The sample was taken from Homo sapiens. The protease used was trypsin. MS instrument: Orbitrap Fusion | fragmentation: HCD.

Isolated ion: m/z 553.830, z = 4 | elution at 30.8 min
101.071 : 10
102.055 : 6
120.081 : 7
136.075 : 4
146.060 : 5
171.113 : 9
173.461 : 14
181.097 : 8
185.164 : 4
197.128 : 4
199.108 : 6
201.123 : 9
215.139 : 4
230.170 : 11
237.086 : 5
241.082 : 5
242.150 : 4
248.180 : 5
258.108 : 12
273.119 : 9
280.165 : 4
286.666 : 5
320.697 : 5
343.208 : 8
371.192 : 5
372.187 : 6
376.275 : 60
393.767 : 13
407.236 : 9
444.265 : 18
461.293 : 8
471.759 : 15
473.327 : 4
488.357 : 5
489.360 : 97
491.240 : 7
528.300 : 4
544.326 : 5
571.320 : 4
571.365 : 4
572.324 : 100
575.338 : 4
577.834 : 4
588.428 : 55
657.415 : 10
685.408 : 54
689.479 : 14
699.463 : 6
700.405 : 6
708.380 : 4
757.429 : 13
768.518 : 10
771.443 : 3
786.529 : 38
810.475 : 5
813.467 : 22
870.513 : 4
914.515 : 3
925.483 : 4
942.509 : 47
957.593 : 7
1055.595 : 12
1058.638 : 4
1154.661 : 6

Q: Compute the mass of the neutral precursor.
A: 2211.291 Da, calculated as (m/z − 1.00728) × 4.

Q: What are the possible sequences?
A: {"(+229.16)-VDQIQEIVTGNPTVIK(+229.16)": "99%"}

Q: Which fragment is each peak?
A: 101.071 is immonium Q; 102.055 is immonium E; 171.113 is int(PT-CO); 181.097 is int(PT-H2O); 199.108 is int(PT); 201.123 is int(VT); 230.170 is intact tag; 242.150 is int(QI); 258.108 is int(QE); 273.119 is int(TGN); 371.192 is int(IQE); 372.187 is int(VTGN); 376.275 is y1; 393.767 is y5++; 444.265 is b2; 489.360 is y2; 544.326 is a3; 572.324 is b3; 588.428 is y3; 657.415 is a4; 685.408 is b4; 689.479 is y4; 768.518 is y5-H2O; 786.529 is y5; 813.467 is b5; 914.515 is a6; 925.483 is b6-NH3; 942.509 is b6; 957.593 is y7; 1055.595 is b7; 1058.638 is y8; 1154.661 is b8

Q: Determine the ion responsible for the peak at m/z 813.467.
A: m/z 813.467 is labelled b5, which refers to the first 5 residues (VDQIQ), charge 1+.

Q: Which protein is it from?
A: Ras GTPase-activating-like protein IQGAP1 (IQGAP1, P46940), residues 1038 to 1053.

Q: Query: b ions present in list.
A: b2, b3, b4, b5, b6, b7 and b8.